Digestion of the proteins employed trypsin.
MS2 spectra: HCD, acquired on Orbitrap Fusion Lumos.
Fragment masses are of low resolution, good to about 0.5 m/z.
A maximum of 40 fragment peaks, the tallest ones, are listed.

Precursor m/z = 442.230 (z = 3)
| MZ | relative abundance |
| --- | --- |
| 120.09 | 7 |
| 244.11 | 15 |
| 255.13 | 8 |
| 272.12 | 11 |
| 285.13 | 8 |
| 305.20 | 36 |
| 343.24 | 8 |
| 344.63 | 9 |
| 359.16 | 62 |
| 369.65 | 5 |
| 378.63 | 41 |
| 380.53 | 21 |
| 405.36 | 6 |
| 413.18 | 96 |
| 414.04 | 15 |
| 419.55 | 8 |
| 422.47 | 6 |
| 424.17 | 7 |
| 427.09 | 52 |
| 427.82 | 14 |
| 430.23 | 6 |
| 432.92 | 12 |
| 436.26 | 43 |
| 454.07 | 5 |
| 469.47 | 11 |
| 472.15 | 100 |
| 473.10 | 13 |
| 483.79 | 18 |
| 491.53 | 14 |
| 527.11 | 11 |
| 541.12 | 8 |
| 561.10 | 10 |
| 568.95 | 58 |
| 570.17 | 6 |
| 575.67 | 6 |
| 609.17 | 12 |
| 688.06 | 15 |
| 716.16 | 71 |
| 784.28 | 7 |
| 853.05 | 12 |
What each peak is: 120.09: immonium F, 255.13: y2-NH3, 272.12: y2, 305.20: y5^2, 343.24: b3, 359.16: y3, 369.65: y6-H2O^2, 378.63: y6^2, 427.09: b7^2, 436.26: precursor-H2O^3, 454.07: y4-H2O, 472.15: y4, 473.10: y4 13C, 483.79: b8^2, 491.53: y8^2, 527.11: b9^2, 561.10: y9-NH3^2 or y9-H2O^2, 568.95: b5, 575.67: b10^2, 609.17: y5, 716.16: b6, 853.05: b7
Likeliest peptide: GERPEFHLSPR
Probability: 0.99
Mods: none
Calculated mass: 1323.6684 Da
Bond coverage: 7 of 10